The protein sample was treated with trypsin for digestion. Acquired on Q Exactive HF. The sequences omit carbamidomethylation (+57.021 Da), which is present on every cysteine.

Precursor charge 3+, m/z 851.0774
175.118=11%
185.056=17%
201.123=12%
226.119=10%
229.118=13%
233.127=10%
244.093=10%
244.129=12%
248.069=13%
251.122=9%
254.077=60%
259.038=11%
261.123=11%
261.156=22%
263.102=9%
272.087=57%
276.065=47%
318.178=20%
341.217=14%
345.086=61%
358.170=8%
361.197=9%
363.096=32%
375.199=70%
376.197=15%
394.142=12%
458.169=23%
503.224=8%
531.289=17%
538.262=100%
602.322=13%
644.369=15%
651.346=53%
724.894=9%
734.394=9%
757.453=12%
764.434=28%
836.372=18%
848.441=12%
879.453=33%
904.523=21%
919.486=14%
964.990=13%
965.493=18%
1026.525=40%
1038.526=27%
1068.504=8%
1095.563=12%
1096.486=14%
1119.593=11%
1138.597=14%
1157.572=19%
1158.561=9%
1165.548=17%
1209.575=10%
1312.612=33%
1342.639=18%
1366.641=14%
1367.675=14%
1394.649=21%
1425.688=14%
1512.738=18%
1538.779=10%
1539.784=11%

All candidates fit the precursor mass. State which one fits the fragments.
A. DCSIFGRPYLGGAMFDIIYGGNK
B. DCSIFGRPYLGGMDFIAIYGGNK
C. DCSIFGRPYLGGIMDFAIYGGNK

It's A: DCSIFGRPYLGGAMFDIIYGGNK. Matched b and y ions stand at 18 for A, 14 for B and 14 for C.

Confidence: 99%
Fragment ions: int. SI = 201.123, int. DI = 229.118, y2-NH3 = 244.129, a2 = 248.069, y5-NH3++ = 261.123, y2 = 261.156, int. FD = 263.102, b2 = 276.065, y3 = 318.178, b3-H2O = 345.086, y4-NH3 = 358.170, int. FGR = 361.197, b3 = 363.096, y4 = 375.199, int. MFD = 394.142, b4-H2O = 458.169, y5 = 538.262, y6 = 651.346, y7 = 764.434, b7 = 836.372, y8 = 879.453, y18++ = 964.990, y18++ isotope = 965.493, y9 = 1026.525, y19++ = 1038.526, b9 = 1096.486, y10 = 1157.572, b10 = 1209.575, y13 = 1342.639, b13 = 1394.649